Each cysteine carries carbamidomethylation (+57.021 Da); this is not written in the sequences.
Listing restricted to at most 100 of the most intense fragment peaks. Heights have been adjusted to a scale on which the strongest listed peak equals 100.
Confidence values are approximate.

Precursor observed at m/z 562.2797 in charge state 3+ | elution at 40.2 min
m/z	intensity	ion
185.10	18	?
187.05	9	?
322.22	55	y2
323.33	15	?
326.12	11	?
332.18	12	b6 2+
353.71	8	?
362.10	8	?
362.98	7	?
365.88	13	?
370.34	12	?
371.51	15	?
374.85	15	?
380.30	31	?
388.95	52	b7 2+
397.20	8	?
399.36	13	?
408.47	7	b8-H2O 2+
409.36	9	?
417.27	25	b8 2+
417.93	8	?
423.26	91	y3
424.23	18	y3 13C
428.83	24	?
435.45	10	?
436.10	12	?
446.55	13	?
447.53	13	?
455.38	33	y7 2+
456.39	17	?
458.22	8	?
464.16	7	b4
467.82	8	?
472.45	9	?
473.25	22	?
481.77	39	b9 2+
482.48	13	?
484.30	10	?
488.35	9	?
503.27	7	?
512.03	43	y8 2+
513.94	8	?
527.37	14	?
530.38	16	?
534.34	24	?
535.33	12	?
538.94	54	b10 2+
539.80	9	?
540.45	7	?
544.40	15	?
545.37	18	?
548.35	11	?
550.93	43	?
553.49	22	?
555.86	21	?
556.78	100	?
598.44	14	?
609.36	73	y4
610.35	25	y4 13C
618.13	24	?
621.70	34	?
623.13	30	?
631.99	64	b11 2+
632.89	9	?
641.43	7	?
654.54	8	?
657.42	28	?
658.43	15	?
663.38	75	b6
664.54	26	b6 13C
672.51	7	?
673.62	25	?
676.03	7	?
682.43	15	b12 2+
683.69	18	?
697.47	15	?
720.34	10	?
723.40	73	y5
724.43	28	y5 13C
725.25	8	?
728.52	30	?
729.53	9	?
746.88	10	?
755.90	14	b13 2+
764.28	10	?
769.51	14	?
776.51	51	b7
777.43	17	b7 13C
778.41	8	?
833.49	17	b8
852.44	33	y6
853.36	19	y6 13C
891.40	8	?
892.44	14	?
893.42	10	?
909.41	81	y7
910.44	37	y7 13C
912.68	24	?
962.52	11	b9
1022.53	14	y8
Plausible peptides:
1. YRGSAQLGENWTFR [firm]
Modifications: none; Molecular formula: C75H109N23O22; Mass error: +3.3 ppm; Share of listed intensity explained: 50%; Order taken from the database: Y1-S4, A5-Q6

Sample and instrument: The specimen is from Cutibacterium granulosum DSM 20700. Proteins were subjected to digestion with trypsin. For these measurements the instrument was Orbitrap Fusion Lumos and fragmentation was done by CID. Low-resolution MS/MS; allow 0.5 m/z on fragment masses.